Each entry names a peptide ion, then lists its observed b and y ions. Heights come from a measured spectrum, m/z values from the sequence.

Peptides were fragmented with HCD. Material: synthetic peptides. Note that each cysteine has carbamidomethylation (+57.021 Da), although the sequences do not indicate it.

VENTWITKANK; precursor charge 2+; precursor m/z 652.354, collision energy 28
147.113/19 [y1+]
229.118/75 [b2+]
261.156/21 [y2+]
332.193/20 [y3+]
343.161/28 [b3+]
430.753/4 [y7++]
444.209/33 [b4+]
460.288/23 [y4+]
481.277/4 [y8++]
538.298/99 [y9++]
561.336/65 [y5+]
602.820/52 [y10++]
630.288/17 [b5+]
674.420/100 [y6+]
743.372/7 [b6+]
844.420/3 [b7+]
860.499/89 [y7+]
961.547/46 [y8+]
1043.552/14 [b9+]
1075.589/67 [y9+]
1157.595/12 [b10+]
1204.632/4 [y10+]

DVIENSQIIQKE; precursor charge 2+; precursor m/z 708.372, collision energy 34
148.060/6 [y1+]
215.103/100 [b2+]
276.155/89 [y2+]
328.187/29 [b3+]
404.214/28 [y3+]
457.229/9 [b4+]
517.298/30 [y4+]
571.272/3 [b5+]
630.382/10 [y5+]
658.304/5 [b6+]
758.441/3 [y6+]
786.363/2 [b7+]
845.473/8 [y7+]
899.447/3 [b8+]
959.516/17 [y8+]
1088.558/18 [y9+]
1201.642/6 [y10+]

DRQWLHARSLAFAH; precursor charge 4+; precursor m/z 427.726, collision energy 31
156.077/100 [y1+]
227.114/21 [y2+]
272.135/12 [b2+]
293.640/6 [b4++]
337.182/24 [y9+++]
355.190/4 [b8+++]
374.182/8 [y3+]
374.877/5 [y10+++]
400.194/28 [b3+]
421.895/3 [b10+++]
436.741/27 [y8++]
436.904/3 [y11+++]
445.219/8 [y4+]
445.574/6 [b11+++]
494.597/2 [b12+++]
505.270/54 [y9++]
532.281/3 [b8++]
561.812/9 [y10++]
586.273/43 [b4+]
632.339/8 [b10++]
667.857/42 [b11++]
699.357/17 [b5+]
718.881/4 [y12++]
741.392/14 [b12++]
872.474/4 [y8+]

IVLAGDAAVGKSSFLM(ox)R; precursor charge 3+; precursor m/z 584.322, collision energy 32
175.119/8 [y1+]
213.160/100 [b2+]
322.154/3 [y2+]
326.244/11 [b3+]
397.281/2 [b4+]
435.238/3 [y3+]
471.247/11 [y8++]
520.781/9 [y9++]
556.300/9 [y10++]
582.307/3 [y4+]
585.330/7 [b13++]
591.819/19 [y11++]
649.332/6 [y12++]
669.339/10 [y5+]
677.843/43 [y13++]
713.361/64 [y14++]
756.371/28 [y6+]
769.903/93 [y15++]
819.438/13 [y16++]
884.466/10 [y7+]
941.487/52 [y8+]
1040.556/19 [y9+]
1111.593/10 [y10+]
1182.630/2 [y11+]

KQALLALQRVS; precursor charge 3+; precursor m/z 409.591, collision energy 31
106.050/3 [y1+]
205.118/2 [y2+]
257.161/8 [b2+]
301.685/7 [y5++]
328.198/10 [b3+]
361.219/17 [y3+]
441.282/44 [b4+]
489.278/100 [y4+]
511.827/4 [b9++]
554.366/35 [b5+]
602.362/59 [y5+]
625.403/29 [b6+]
673.399/38 [y6+]
738.487/1 [b7+]
786.483/2 [y7+]

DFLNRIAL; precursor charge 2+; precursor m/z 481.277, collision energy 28
132.102/23 [y1+]
203.139/14 [y2+]
263.103/33 [b2+]
323.669/6 [b5++]
350.229/3 [y6++]
376.187/3 [b3+]
380.211/1 [b6++]
415.730/2 [b7++]
423.763/1 [y7++]
472.324/6 [y4+]
586.367/58 [y5+]
646.331/21 [b5+]
699.451/100 [y6+]
759.415/18 [b6+]
830.452/20 [b7+]

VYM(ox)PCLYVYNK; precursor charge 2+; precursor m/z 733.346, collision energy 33
147.113/9 [y1+]
261.156/18 [y2+]
263.139/53 [b2+]
410.174/16 [b3+]
424.219/23 [y3+]
523.287/20 [y4+]
528.763/16 [y8++]
602.280/10 [y9++]
686.351/16 [y5+]
780.342/6 [b6+]
799.435/10 [y6+]
943.405/3 [b7+]
959.466/8 [y7+]
1056.518/100 [y8+]
1203.554/8 [y9+]

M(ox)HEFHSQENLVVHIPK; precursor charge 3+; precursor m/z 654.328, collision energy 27
147.113/16 [y1+]
244.166/100 [y2+]
285.102/11 [b2+]
349.639/3 [b5++]
357.250/10 [y3+]
414.144/6 [b3+]
457.185/10 [b7++]
460.290/3 [y8++]
494.309/5 [y4+]
521.706/16 [b8++]
578.727/32 [b9++]
593.377/14 [y5+]
632.356/5 [y11++]
635.269/33 [b10++]
684.804/17 [b11++]
692.445/16 [y6+]
698.271/8 [b5+]
700.886/3 [y12++]
734.338/13 [b12++]
774.420/8 [y13++]
802.867/44 [b13++]
838.941/17 [y14++]
859.409/43 [b14++]
907.471/5 [y15++]
919.572/3 [y8+]
1048.615/6 [y9+]
1467.669/8 [b12+]

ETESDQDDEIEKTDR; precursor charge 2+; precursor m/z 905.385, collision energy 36
175.119/90 [y1+]
231.098/38 [b2+]
290.146/12 [y2+]
391.194/84 [y3+]
519.289/83 [y4+]
624.789/13 [y10++]
648.331/100 [y5+]
725.818/11 [y12++]
761.415/68 [y6+]
890.458/64 [y7+]
1005.485/95 [y8+]
1120.512/79 [y9+]
1248.570/33 [y10+]
1363.597/31 [y11+]
1450.629/39 [y12+]

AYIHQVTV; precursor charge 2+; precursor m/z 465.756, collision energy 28
110.071/26 [imm. H]
118.086/97 [y1+]
219.134/100 [y2+]
235.108/37 [b2+]
356.692/7 [b6++]
407.216/29 [b7++]
485.251/34 [b4+]
583.320/10 [y5+]
613.309/98 [b5+]
696.404/27 [y6+]
712.378/98 [b6+]
813.425/41 [b7+]

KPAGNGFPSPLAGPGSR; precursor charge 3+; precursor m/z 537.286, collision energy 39
175.119/30 [y1+]
208.616/8 [y4++]
226.155/10 [b2+]
237.127/2 [y5++]
262.151/4 [y2+]
297.192/3 [b3+]
319.172/6 [y3+]
354.214/3 [b4+]
377.714/9 [y8++]
416.225/27 [y4+]
473.247/55 [y5+]
525.278/24 [b6+]
544.284/100 [y6+]
657.368/38 [y7+]
672.346/52 [b7+]
718.370/7 [b16++]
754.421/57 [y8+]
769.399/4 [b8+]
841.453/11 [y9+]
856.431/19 [b9+]
938.505/9 [y10+]

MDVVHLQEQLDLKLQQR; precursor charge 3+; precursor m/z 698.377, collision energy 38
175.119/23 [y1+]
247.075/77 [b2+]
303.178/12 [y2+]
336.711/15 [y5++]
346.143/39 [b3+]
393.253/15 [y6++]
431.236/36 [y3+]
445.212/4 [b4+]
450.767/2 [y7++]
476.731/5 [b8++]
540.761/2 [b9++]
544.320/100 [y4+]
582.270/24 [b5+]
672.415/53 [y5+]
695.354/21 [b6+]
699.889/2 [y11++]
756.431/8 [y12++]
785.499/54 [y6+]
823.413/14 [b7+]
824.960/13 [y13++]
900.526/47 [y7+]
952.456/14 [b8+]
1013.610/25 [y8+]
1080.514/10 [b9+]
1141.669/11 [y9+]
1270.711/13 [y10+]
1308.625/6 [b11+]
1398.770/13 [y11+]
1511.854/6 [y12+]

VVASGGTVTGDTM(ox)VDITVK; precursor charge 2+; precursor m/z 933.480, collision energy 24
147.113/7 [y1+]
199.144/18 [b2+]
246.181/4 [y2+]
270.181/10 [b3+]
347.229/19 [y3+]
357.213/6 [b4+]
414.235/5 [b5+]
460.313/6 [y4+]
471.256/4 [b6+]
572.304/16 [b7+]
575.340/8 [y5+]
598.297/3 [y11++]
671.372/15 [b8+]
674.408/3 [y6+]
698.355/2 [y13++]
755.377/4 [y15++]
772.420/6 [b9+]
798.893/15 [y16++]
821.444/3 [y7+]
834.411/41 [y17++]
883.946/4 [y18++]
922.491/10 [y8+]
944.468/3 [b11+]
1037.518/11 [y9+]
1045.516/2 [b12+]
1094.540/48 [y10+]
1195.588/100 [y11+]
1291.620/3 [b14+]
1294.656/27 [y12+]
1395.704/10 [y13+]
1406.647/3 [b15+]
1452.725/13 [y14+]
1509.746/20 [y15+]
1519.731/4 [b16+]
1596.779/7 [y16+]
1667.816/9 [y17+]